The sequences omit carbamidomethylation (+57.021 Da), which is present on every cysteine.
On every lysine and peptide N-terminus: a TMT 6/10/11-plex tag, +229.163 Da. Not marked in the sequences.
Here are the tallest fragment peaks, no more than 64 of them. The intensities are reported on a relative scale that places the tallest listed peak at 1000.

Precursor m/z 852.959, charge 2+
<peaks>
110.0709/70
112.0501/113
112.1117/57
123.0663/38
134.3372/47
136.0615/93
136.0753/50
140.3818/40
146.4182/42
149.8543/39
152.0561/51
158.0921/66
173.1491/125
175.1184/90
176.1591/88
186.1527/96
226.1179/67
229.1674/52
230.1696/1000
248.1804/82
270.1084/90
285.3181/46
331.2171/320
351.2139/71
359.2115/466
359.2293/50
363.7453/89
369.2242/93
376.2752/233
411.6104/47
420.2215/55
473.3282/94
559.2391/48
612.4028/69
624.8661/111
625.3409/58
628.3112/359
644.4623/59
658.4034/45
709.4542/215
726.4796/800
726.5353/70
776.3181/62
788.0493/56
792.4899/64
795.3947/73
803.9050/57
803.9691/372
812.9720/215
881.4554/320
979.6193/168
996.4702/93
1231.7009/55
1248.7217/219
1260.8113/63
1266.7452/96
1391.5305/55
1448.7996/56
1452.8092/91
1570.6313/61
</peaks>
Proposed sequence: EPGDVAT[Phospho]PPRK (confidence 0.99)
Mods: phosphorylation on T7
Chemical formula: C66[13C]8H124N17[15N]2O24P
Calculated mass: 1703.9013 Da
Explained intensity: 60%
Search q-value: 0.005
From protein: Origin recognition complex subunit 6 (ORC6, Q9Y5N6)
Residues: 189-199
Neutral mass: 1703.903 Da
Order taken from the database: P2-D4, V5-T7, P8-R10
Peaks accounted for: 230.1696 is cleaved tag, 270.1084 is int(PGD), 331.2171 is a1, 351.2139 is int(PPR), 359.2115 is b1, 376.2752 is y1, 612.4028 is y3-NH3, 624.8661 is y10-H3PO4²⁺, 628.3112 is b4, 709.4542 is y4-NH3, 726.4796 is y4, 803.9691 is parent-H3PO4²⁺, 881.4554 is b7-H3PO4, 979.6193 is y7-H3PO4, 1248.7217 is y10-H3PO4

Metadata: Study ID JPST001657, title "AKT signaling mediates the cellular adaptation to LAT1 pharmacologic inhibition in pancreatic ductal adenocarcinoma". Organism: Homo sapiens. The study asks how pancreatic cancer cells adapt to pharmacologic inhibition of the amino acid transporter LAT1. MIA PaCa-2 cells were treated with the LAT1 inhibitor JPH203, and a second experiment combined it with the AKT inhibitor MK-2206. Each experiment is one TMT-multiplexed set: the phosphoproteomics set was enriched by IMAC and run as several fractions, and the combination set was run as two runs. Protease for the digest: trypsin. For these measurements the instrument was Q Exactive.